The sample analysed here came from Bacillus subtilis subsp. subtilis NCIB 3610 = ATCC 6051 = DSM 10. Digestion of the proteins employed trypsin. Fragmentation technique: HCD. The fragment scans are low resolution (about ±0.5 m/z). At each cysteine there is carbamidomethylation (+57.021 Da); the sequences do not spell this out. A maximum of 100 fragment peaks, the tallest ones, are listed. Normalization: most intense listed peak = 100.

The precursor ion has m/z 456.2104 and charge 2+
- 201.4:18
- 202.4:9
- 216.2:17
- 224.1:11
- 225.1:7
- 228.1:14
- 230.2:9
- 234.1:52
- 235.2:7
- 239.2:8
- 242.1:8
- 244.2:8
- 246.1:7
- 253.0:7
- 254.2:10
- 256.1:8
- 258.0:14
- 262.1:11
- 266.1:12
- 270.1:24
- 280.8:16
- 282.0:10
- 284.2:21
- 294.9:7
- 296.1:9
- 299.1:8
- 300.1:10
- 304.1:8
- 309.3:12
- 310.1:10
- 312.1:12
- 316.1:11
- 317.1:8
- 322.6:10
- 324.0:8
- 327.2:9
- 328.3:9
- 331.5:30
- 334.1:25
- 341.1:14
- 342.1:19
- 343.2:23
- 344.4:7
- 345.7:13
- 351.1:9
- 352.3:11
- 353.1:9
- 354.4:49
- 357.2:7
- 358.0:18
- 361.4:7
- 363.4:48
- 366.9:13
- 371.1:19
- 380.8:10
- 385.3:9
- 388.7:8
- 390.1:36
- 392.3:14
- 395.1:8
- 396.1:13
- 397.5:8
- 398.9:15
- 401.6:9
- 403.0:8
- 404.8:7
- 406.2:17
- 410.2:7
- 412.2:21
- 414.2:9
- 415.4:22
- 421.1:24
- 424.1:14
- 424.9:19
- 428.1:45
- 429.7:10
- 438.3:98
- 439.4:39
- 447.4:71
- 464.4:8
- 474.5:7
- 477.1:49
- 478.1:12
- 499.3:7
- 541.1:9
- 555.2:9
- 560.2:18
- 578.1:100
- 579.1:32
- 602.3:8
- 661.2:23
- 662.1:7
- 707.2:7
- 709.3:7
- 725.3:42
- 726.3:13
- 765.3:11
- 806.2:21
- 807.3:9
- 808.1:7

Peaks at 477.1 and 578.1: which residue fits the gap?
It works out to 101.0, which fits threonine (T) (residue mass 101.0).

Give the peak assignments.
234.1,y2
239.2,y5²⁺
316.1,y3-NH3 or b3-H2O
334.1,b3
363.4,y7²⁺
390.1,y4
447.4,prec-H2O²⁺
477.1,y5
478.1,y5+i
560.2,y6-H2O
578.1,y6
707.2,y7-H2O
725.3,y7
726.3,y7+i

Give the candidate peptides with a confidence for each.
DAM(+15.99)TSGVSK (secure, 99%)